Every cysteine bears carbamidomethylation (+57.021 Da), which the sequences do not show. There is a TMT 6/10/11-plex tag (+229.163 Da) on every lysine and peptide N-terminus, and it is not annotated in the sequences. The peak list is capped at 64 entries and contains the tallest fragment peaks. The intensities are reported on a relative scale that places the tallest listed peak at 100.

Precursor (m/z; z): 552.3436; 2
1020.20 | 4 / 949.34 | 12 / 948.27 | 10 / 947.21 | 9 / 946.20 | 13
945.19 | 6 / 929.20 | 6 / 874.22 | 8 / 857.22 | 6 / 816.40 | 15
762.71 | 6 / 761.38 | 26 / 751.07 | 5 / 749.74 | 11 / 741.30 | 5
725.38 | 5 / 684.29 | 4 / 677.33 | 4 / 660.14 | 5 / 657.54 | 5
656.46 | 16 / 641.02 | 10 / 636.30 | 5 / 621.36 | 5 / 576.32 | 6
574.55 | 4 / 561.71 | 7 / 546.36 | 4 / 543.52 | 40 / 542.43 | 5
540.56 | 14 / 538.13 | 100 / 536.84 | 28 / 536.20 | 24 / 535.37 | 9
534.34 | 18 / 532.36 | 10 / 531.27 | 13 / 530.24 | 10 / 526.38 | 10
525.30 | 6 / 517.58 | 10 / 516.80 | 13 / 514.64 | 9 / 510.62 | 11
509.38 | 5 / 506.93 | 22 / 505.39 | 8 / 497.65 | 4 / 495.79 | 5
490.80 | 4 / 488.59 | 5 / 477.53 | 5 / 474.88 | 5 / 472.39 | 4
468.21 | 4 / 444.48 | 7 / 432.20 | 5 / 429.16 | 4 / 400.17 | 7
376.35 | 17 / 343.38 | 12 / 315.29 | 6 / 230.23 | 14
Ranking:
#1 LTVLCLR (0.95)
Modified residues: only the fixed ones
Elemental formula: C46[13C]4H91N12[15N]O12S
Calculated monoisotopic mass: 1102.6735 Da
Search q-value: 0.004
Protein match: AF4/FMR2 family member 4 (AFF4, Q9UHB7)
Location: 998-1004
Taxon: Homo sapiens
What each peak is:
y6	761.38
b1 +L	343.38
b2 +T	444.48
b4 +VL	656.46
b5 +C	816.40
b3-H2O	525.30
a1	315.29
b4 isotope	657.54

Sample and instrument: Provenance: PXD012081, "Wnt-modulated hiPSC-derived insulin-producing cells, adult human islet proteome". Sample: Homo sapiens. Digested with trypsin. Fragmentation by CID; spectra measured on Orbitrap Fusion. Fragment tolerance: 0.5 m/z.